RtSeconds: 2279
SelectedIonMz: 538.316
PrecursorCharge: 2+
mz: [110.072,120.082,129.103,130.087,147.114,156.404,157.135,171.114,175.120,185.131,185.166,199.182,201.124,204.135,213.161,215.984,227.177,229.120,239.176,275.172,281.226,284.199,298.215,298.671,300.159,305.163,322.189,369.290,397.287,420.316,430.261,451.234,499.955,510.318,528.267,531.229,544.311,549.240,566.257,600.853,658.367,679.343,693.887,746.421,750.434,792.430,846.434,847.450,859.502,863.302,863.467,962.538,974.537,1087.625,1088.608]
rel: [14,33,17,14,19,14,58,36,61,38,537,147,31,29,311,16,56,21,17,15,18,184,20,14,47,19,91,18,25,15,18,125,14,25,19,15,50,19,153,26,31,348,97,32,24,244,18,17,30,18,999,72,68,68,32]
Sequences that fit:
1. LVALLDEFR | 0.99
Calculated monoisotopic mass: 1074.6073 Da
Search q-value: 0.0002
Neutral mass: 1074.617 Da
Residues the ladder does not order: none
Peak assignments:
Imm-F: 120.082
int. AL-CO: 157.135
int. VA: 171.114
y1: 175.120
int. AL: 185.131
a2: 185.166
int. LL-CO: 199.182
int. LD-CO: 201.124
b2: 213.161
int. LL: 227.177
int. LD: 229.120
b3: 284.199
int. ALL: 298.215
y2-NH3: 305.163
y2: 322.189
a4: 369.290
b4: 397.287
y3: 451.234
y4-NH3: 549.240
y4: 566.257
y5: 679.343
y6: 792.430
y7-NH3: 846.434
y7: 863.467
y8: 962.538

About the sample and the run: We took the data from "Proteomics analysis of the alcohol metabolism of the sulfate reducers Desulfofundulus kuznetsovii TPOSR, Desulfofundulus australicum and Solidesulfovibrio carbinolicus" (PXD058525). Experimental condition: material: cells; genotype: wild type; treatment: electron donor: methanol; dose: 20 mM; medium: sulfate basal medium with cobalt and vitamin B12; time: mid-exponential phase. Digested with trypsin. Measured on Orbitrap Exploris 480 (HCD).